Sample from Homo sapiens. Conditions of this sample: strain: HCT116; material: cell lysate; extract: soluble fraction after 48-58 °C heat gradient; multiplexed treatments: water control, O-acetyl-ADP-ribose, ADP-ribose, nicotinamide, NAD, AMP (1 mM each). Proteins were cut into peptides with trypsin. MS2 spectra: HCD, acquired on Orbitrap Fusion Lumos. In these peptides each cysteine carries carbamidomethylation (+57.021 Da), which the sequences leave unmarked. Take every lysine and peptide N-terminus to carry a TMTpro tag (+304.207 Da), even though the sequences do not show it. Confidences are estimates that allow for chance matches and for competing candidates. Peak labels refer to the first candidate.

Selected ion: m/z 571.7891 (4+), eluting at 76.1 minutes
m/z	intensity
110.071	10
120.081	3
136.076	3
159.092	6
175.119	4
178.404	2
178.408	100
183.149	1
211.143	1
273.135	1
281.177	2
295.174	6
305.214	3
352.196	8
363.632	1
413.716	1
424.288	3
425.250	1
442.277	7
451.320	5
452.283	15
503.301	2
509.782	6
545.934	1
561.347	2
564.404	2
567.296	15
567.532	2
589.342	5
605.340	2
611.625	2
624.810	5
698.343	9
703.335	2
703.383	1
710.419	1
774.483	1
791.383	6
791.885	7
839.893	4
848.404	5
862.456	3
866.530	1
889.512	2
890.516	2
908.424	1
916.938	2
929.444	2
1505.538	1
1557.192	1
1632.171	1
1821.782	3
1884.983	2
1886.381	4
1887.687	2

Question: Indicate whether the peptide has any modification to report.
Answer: No, there is none to report.

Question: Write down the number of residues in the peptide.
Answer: 15 amino acid residues.

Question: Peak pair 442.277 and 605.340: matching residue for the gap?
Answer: The gap is 163.063, which matches tyrosine (Y), residue mass 163.063.

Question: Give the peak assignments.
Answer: y1 = 175.12, y4 = 442.28, y5 = 605.34, y7 = 862.46, y8++ = 509.78, y9++ = 567.30, y10++ = 624.81, y11++ = 698.34, y12++ = 791.38, y13++ = 848.40, y14++ = 916.94, y14+++ = 611.63, b1 = 452.28, b2 = 589.34, b2++ = 295.17, b3 = 703.38, b3++ = 352.20, y4-NH3 = 425.25, y13-NH3++ = 839.89, y14-NH3++ = 908.42, b8-NH3++ = 703.34, a1 = 424.29, a2 = 561.35, parent-NH3++++ = 567.53, int(PL-CO) = 183.15, int(PL) = 211.14, H immonium = 110.07, F immonium = 120.08, Y immonium = 136.08, W immonium = 159.09, cleaved tag = 305.21, y12++ iso1 = 791.89

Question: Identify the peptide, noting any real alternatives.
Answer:
* FHNWFDDRAWYPLGR (0.99)

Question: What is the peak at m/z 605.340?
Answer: m/z 605.340 is identified as y5, representing the last 5 residues (YPLGR), charge 1+.

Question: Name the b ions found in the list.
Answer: b1, b2 and b3.

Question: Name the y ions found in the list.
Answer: y1, y4, y5, y7, y8, y9, y10, y11, y12, y13 and y14.